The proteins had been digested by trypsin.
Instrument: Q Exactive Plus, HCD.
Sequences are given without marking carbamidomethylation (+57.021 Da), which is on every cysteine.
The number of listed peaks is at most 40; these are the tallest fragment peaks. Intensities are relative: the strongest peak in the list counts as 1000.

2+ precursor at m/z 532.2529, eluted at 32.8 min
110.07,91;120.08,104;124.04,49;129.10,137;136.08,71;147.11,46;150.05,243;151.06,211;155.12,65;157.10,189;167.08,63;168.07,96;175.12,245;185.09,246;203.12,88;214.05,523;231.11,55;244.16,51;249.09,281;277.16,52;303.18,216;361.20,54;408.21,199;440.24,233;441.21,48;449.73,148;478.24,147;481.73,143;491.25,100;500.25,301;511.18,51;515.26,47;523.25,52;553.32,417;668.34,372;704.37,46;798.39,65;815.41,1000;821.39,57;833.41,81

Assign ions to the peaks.
175.12 = y1, 303.18 = y2, 440.24 = y3, 553.32 = y4, 277.16 = y4 2+, 668.34 = y5, 815.41 = y6, 408.21 = y6 2+, 481.73 = y7 2+, 249.09 = b2, 511.18 = b4, 798.39 = y6-NH3, 449.73 = y7-CH4SO 2+, 185.09 = b2-CH4SO, 500.25 = precursor-CH4SO 2+, 523.25 = precursor-H2O 2+, 110.07 = immonium H, 120.08 = immonium F

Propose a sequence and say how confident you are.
{"TM[+15.9949]FDLHQR": "confident, 99%"}

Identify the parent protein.
Eukaryotic translation initiation factor 3 subunit F (AXG93_3719s1290, A0A176VM70), residues 83 to 90.

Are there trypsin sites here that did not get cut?
None.

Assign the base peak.
The m/z 815.41 peak is y6, meaning the last 6 residues (FDLHQR), charge 1+.